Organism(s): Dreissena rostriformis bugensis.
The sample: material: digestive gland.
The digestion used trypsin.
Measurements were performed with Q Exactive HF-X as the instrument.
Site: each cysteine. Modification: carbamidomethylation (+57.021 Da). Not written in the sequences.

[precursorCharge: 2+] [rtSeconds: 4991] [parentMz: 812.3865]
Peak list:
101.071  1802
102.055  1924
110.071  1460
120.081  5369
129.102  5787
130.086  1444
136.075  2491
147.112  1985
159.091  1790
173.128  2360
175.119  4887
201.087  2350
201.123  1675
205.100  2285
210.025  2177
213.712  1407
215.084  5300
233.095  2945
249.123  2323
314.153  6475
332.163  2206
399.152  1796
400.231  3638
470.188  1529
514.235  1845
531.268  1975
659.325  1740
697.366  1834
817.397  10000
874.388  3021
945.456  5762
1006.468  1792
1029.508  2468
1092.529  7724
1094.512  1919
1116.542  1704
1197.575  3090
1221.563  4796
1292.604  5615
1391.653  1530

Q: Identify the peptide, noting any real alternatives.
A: MTVAEFQGTQMGPAR, firm

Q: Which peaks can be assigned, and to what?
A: y1 (175.119) | y4 (400.231) | y5 (531.268) | y6 (659.325) | y8 (817.397) | y9 (945.456) | y10 (1092.529) | y11 (1221.563) | y12 (1292.604) | b2 (233.095) | b3 (332.163) | b2-H2O (215.084) | b3-H2O (314.153) | b5-H2O (514.235) | a2 (205.100) | TV-CO internal (173.128) | AE internal (201.087) | TV internal (201.123) | Imm-Q (101.071) | Imm-E (102.055) | Imm-F (120.081)

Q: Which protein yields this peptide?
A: Hemoglobinase (DPMN_087497, A0A9D4QWF3, Dreissena polymorpha), residues 280 to 294.